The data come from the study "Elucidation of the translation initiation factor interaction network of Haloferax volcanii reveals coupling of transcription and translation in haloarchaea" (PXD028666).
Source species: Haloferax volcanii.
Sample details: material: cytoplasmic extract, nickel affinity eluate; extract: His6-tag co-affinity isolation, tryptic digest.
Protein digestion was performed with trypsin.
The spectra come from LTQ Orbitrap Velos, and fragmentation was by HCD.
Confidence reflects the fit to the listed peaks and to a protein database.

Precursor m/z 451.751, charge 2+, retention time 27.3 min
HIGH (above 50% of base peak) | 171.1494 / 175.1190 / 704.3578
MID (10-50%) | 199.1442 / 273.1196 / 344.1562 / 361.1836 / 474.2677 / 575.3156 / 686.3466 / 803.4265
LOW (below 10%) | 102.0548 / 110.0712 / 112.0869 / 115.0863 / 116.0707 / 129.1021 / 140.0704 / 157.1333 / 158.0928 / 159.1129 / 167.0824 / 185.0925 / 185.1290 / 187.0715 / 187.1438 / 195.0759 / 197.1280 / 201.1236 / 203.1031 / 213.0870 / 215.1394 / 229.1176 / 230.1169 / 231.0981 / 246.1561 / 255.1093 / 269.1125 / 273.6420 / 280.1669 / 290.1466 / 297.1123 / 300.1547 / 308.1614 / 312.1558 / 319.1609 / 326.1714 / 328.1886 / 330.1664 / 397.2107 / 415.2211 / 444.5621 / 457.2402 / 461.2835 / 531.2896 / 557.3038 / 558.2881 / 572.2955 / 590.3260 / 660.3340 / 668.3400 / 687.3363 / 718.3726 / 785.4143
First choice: VVETLADR
Assignment confidence: very high, 99%
Chemical formula: C38H67N11O14 | Calculated mass: 901.4869 Da | Share of listed intensity explained: 86% | Bond coverage: 7 of 7 | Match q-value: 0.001 | Measured neutral mass: 901.487 Da
Annotation: 175.1190 -> y1 | 290.1466 -> y2 | 361.1836 -> y3 | 474.2677 -> y4 | 575.3156 -> y5 | 704.3578 -> y6 | 803.4265 -> y7 | 199.1442 -> b2 | 328.1886 -> b3 | 158.0928 -> y1-NH3 | 273.1196 -> y2-NH3 | 344.1562 -> y3-NH3 | 457.2402 -> y4-NH3 | 557.3038 -> y5-H2O | 558.2881 -> y5-NH3 | 686.3466 -> y6-H2O | 687.3363 -> y6-NH3 | 785.4143 -> y7-H2O | 171.1494 -> a2 | 157.1333 -> internal-LA-CO | 185.1290 -> internal-LA | 187.0715 -> internal-AD | 187.1438 -> internal-TL-CO | 197.1280 -> internal-TL-H2O | 201.1236 -> internal-VE-CO | 203.1031 -> internal-ET-CO | 213.0870 -> internal-ET-H2O | 215.1394 -> internal-TL | 229.1176 -> internal-VE | 231.0981 -> internal-ET | 300.1547 -> internal-LAD | 312.1558 -> internal-VET-H2O | 330.1664 -> internal-VET | 415.2211 -> internal-ETLA | 102.0548 -> imm. E | 112.0869 -> imm. R-NH3